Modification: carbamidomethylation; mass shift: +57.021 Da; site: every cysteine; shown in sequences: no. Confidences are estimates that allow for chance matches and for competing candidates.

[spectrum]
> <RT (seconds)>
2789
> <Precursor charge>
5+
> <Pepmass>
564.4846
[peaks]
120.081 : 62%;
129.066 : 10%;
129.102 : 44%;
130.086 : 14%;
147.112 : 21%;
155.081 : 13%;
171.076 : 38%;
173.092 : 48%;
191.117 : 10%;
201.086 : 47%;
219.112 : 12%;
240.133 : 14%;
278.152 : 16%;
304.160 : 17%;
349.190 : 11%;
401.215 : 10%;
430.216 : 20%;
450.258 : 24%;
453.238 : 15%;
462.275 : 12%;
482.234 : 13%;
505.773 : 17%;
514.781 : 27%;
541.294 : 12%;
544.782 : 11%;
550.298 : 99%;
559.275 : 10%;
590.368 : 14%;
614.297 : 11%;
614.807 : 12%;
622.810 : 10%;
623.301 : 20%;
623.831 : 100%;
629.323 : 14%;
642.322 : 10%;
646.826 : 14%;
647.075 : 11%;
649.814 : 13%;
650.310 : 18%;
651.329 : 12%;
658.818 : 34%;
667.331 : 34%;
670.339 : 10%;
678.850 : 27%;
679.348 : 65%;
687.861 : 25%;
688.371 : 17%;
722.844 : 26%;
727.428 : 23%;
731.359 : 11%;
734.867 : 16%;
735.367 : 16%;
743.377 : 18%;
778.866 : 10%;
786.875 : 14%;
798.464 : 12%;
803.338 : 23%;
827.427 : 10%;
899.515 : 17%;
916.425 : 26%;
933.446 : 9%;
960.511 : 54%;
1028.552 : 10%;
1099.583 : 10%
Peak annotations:
  147.112 y1
  278.152 y2
  349.190 y3
  462.275 y4
  590.368 y5
  727.428 y6
  798.464 y7
  899.515 y8
  450.258 y8 2+
  1028.552 y9
  514.781 y9 2+
  1099.583 y10
  550.298 y10 2+
  623.831 y11 2+
  687.861 y12 2+
  201.086 b2
  559.275 b5
  803.338 b7
  916.425 b8
  623.301 b11 2+
  658.818 b12 2+
  722.844 b13 2+
  482.234 b13 3+
  786.875 b14 2+
  129.102 y1-H2O
  130.086 y1-NH3
  505.773 y9-H2O 2+
  541.294 y10-H2O 2+
  678.850 y12-H2O 2+
  679.348 y12-NH3 2+
  743.377 y13-NH3 2+
  614.297 b11-H2O 2+
  649.814 b12-H2O 2+
  650.310 b12-NH3 2+
  173.092 a2
  191.117 int FA-CO
  219.112 int FA
  401.215 int KNSA
  120.081 Imm-F
Call: AEEKTEDLKNSAQQFAETAHKLAMK
Conf.: 99%
Mods: none; Theoretical neutral mass: 2817.3967 Da; Intensity explained: 71%; Protein: Syntaxin-binding protein 6 (STXBP6, Q8NFX7); Protein's organism: Homo sapiens; Order taken from the database: A1-E2, E3-T5, E6-D7, K9-S11

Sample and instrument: Taxonomy: Homo sapiens. Proteins were cut into peptides with trypsin. For these spectra the fragmentation method was HCD.